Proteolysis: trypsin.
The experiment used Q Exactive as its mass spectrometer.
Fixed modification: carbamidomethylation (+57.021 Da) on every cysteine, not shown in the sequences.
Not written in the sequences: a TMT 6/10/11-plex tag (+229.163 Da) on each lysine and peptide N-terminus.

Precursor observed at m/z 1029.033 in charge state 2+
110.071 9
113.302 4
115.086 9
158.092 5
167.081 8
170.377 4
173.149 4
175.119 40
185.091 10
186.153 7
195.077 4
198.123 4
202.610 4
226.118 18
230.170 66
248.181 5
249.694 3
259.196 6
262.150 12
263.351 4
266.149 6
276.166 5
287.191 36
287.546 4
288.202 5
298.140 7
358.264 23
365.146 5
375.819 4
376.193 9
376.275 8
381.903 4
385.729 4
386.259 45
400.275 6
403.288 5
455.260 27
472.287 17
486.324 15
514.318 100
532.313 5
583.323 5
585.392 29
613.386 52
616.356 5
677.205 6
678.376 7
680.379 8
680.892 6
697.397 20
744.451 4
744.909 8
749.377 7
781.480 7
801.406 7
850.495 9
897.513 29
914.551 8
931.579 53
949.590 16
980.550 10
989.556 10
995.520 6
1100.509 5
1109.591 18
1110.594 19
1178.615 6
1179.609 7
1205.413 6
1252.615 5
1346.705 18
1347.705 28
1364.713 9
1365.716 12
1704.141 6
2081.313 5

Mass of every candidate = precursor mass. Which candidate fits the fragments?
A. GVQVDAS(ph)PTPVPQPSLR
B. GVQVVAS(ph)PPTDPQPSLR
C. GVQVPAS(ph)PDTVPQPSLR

GVQVPAS(ph)PDTVPQPSLR, choice C. Compare the matched b and y ions: 8 for A, 8 for B and 11 for C.

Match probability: 99%
Matched peaks:
- b3+, 514.318
- whole tag, 230.170
- b4+, 613.386
- b2+, 386.259
- y1+, 175.119
- b1+, 287.191
- a4+, 585.392
- y8+, 897.513
- y13-H3PO4+ isotope, 1347.705
- y4-NH3+, 455.260
- a2+, 358.264
- y6+, 697.397
- y10+ isotope, 1110.594
- y13-H3PO4+, 1346.705
- y10+, 1109.591
- int(PQ), 226.118
- y4+, 472.287
- a3+, 486.324
- int(PS), 185.091
- b7-H3PO4+, 850.495
- int(PS-H2O), 167.081
- y11-H3PO4+ isotope, 1179.609
- b6+, 781.480
- a1+, 259.196
- y11-H3PO4+, 1178.615
- y9-NH3+, 995.520
- y2+, 288.202
- y5-NH3+, 583.323
- y1-NH3+, 158.092
- int(PQ-CO), 198.123